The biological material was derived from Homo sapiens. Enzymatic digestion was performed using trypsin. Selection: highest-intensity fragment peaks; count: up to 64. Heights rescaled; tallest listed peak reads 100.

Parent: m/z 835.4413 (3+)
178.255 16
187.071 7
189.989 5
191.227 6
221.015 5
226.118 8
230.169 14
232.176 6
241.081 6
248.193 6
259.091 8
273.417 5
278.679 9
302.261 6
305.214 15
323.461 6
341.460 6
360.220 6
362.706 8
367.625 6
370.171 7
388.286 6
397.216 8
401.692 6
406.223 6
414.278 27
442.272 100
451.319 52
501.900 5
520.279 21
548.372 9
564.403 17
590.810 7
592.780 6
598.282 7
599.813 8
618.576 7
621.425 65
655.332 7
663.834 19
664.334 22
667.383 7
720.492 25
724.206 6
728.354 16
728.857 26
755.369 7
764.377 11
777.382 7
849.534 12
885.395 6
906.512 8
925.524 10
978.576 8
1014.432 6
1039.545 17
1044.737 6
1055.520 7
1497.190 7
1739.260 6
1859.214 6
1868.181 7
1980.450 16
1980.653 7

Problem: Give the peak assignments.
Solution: y1 +K(+304.21) (451.319), y2 +L (564.403), y3 +G (621.425), y4 +V (720.492), y5 +E (849.534), y6 +E (978.576), b1 +(+304.21)-H (442.272), b3 +PQ (667.383), b4++ +G (362.706), b5++ +S (406.223), b7 +LD (1039.545), b7++ (520.279), b10++ +TGE (663.834), b11++ +E (728.354), b5-H2O++ (397.216), b6-H2O (906.512), a1 (414.278), internal GE (187.071), internal PQ (226.118), internal EE-H2O (241.081), internal EE (259.091), internal PQGS (370.171), internal PQGSLD (598.282), cleaved tag (305.214), b10++ M+1 (664.334), b11++ M+1 (728.857)

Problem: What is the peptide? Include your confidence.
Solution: (+304.21)-HPQGSLDTGEEAEEVGLK(+304.21)
Est. probability: 99%
Other candidates: none